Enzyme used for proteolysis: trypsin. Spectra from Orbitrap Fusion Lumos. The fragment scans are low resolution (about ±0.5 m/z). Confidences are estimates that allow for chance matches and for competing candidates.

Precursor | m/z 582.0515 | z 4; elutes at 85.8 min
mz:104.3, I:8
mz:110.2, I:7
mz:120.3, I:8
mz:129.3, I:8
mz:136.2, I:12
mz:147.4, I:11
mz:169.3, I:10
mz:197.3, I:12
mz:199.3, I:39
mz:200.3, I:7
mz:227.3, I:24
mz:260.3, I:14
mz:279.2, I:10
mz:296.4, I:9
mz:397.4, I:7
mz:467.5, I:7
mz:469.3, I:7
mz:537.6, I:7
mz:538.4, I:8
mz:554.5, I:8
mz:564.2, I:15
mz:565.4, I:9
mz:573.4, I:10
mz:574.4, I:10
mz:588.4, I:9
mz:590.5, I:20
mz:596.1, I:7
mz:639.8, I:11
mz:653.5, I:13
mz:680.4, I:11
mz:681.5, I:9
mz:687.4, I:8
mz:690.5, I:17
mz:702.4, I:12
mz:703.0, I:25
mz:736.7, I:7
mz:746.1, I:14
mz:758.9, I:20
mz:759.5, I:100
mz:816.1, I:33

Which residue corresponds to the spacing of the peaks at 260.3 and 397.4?
gap=137.1; residue=histidine (H); residue mass=137.1

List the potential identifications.
YDIPVVMQTVGFGHTPWHIK (99%)

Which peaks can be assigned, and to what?
imm. H (110.2), imm. F (120.3), imm. Y (136.2), y3++ (199.3), y2+ (260.3), b2+ (279.2), y3+ (397.4), b5+ (588.4), y10++ (590.5), y5+ (680.4), b6+ (687.4), y12++ (690.5)

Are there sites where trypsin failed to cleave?
No site was missed.